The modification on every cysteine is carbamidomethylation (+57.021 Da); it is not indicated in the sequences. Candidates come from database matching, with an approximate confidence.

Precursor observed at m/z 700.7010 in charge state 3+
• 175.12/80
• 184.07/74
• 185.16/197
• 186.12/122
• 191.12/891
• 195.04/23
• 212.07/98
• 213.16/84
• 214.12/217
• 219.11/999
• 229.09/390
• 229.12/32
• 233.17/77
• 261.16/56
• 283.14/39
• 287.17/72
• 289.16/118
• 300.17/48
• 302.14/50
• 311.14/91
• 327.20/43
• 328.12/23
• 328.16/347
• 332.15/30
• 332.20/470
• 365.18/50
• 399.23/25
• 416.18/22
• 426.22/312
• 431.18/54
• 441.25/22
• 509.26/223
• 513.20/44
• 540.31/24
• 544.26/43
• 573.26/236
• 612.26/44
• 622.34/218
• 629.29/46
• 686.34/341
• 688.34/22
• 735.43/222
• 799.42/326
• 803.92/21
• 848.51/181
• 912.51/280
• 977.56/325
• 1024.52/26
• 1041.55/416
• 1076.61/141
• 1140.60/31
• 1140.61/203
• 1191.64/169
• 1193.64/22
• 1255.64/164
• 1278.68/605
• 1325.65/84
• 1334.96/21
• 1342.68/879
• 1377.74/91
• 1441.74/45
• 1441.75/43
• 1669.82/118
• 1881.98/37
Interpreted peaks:
y1	175.12
y2	289.16
y3	426.22
y4	573.26
y5	686.34
y6	799.42
y7	912.51
y8	1041.55
y9	1140.61
y10	1255.64
y11	1342.68
y12	1441.75
y14	1669.82
y16	1881.98
b2	219.11
b3	332.20
y4-CH4SO	509.26
y5-CH4SO	622.34
y6-CH4SO	735.43
y7-CH4SO	848.51
y8-NH3	1024.52
y9-CH4SO	1076.61
y10-CH4SO	1191.64
y11-CH4SO	1278.68
y11-NH3	1325.65
a2	191.12
LV-CO internal	185.16
VN-CO internal	186.12
LV internal	213.16
VN internal	214.12
NN internal	229.09
VE internal	229.12
FL-CO internal	233.17
FL internal	261.16
VSD internal	302.14
LVN internal	327.20
VNN internal	328.16
SDVE internal	431.18
LVNN internal	441.25
Candidate sequences:
  AFLVNNVSDVELLLM(+15.99)HNR	almost certain
Mods: oxidation on M15
Elemental formula: C92H150N26O28S
Calculated mass: 2099.0834 Da
Explained intensity: 87%

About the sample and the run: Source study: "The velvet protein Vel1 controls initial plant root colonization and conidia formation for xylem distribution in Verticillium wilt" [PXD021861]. Source organism: Verticillium dahliae JR2. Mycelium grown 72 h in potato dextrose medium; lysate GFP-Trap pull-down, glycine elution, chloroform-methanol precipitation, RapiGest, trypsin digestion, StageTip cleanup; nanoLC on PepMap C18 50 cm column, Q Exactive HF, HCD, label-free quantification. Sample conditions: strain: JR2; material: mycelium; medium: potato dextrose medium; time: 72 h growth; extract: GFP-Trap affinity pull-down. Proteins were cut into peptides with trypsin. What were the spectra measured on? Q Exactive HF. Charge deconvolution was applied to those fragments whose charge was readable.